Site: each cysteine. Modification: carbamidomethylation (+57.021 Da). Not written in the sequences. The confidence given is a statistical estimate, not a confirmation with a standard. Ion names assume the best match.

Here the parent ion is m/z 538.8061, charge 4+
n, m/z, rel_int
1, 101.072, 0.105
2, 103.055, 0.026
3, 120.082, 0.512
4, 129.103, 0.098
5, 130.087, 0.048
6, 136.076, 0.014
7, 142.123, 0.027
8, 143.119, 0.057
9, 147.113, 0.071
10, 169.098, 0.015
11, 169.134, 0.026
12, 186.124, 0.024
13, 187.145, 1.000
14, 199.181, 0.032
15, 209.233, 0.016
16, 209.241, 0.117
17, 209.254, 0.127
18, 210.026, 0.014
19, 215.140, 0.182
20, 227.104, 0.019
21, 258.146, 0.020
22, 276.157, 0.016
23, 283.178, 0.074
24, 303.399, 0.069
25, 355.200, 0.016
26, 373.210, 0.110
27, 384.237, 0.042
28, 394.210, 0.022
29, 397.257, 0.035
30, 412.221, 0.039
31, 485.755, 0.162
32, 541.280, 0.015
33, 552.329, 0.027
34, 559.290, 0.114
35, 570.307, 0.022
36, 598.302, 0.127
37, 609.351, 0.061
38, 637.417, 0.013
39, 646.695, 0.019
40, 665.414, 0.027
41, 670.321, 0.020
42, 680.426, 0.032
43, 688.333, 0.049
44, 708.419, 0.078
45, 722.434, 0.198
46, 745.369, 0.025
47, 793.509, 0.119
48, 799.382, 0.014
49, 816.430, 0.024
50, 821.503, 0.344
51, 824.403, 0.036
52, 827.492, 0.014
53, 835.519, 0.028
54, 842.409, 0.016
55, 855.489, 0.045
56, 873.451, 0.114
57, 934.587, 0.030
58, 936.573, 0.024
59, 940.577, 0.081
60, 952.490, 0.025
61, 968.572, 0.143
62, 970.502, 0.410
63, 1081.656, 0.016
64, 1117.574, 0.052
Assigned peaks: y1 (147.113); y2 (276.157); y3 (373.210); y4 (559.290); y5 (688.333); y6 (816.430); y7 (873.451); y8 (970.502); y8^2 (485.755); y9 (1117.574); y17^3 (646.695); b2 (215.140); b9 (936.573); y1-H2O (129.103); y1-NH3 (130.087); y2-H2O (258.146); y3-H2O (355.200); y4-H2O (541.280); y5-H2O (670.321); y8-H2O (952.490); a2 (187.145); internal PA (169.098); internal GK (186.124); internal PE (227.104); internal PGK (283.178); internal INR (384.237); internal PGKE (412.221); internal PGKEW (598.302); immonium F (120.082)
Sequences that fit:
  TLINRPALGVFPGKEWPEK: confident
Modifications: none; Elemental formula: C101H158N26O26; Precursor error: +5.2 ppm; Cleavages seen: 11 of 18; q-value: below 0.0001; From protein: 4-aminobutyrate--2-oxoglutarate transaminase (CG7433-RB, V5RLG1); Location: 112-130; Taxon: Drosophila melanogaster; Measured neutral mass: 2151.195 Da

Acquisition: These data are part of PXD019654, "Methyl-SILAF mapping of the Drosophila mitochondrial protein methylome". Sample organism: Drosophila melanogaster. Enzyme used for proteolysis: trypsin. The fragmentation method was HCD.